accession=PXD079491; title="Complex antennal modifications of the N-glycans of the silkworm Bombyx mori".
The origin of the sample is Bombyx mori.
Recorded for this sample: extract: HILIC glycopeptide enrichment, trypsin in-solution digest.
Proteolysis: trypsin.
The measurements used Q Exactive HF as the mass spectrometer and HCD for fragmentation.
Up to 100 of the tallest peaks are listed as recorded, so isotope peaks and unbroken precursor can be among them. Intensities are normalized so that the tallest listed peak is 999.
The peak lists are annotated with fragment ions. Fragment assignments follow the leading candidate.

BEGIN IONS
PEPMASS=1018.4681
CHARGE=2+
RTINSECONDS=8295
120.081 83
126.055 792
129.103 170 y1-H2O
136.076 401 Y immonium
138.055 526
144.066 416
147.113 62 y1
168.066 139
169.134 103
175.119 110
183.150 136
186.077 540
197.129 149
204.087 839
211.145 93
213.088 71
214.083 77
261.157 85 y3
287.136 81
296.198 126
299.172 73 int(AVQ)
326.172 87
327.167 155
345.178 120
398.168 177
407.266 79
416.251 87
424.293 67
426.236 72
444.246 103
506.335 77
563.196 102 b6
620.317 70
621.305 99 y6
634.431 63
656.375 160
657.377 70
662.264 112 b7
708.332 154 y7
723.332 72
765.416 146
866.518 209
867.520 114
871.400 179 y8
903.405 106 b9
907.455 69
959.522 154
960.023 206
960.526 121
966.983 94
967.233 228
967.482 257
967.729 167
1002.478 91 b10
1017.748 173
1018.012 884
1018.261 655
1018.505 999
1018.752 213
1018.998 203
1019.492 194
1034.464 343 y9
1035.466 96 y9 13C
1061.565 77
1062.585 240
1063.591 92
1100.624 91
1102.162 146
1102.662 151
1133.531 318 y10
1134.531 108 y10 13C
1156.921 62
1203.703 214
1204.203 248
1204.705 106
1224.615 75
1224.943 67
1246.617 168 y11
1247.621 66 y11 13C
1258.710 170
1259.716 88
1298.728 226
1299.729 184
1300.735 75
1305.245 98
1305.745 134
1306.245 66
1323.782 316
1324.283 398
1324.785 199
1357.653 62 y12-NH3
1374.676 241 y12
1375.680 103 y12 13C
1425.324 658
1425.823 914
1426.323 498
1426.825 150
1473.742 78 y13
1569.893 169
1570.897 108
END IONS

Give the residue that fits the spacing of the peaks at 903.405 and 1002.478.
That is a gap of 99.073, so it matches valine (V) (residue mass 99.068).

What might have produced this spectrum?
DSSSDAVQIVYYSSC(+57.02)LGGK [99%]

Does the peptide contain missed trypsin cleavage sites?
Missed cleavages: none.

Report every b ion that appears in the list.
b6, b7, b9 and b10.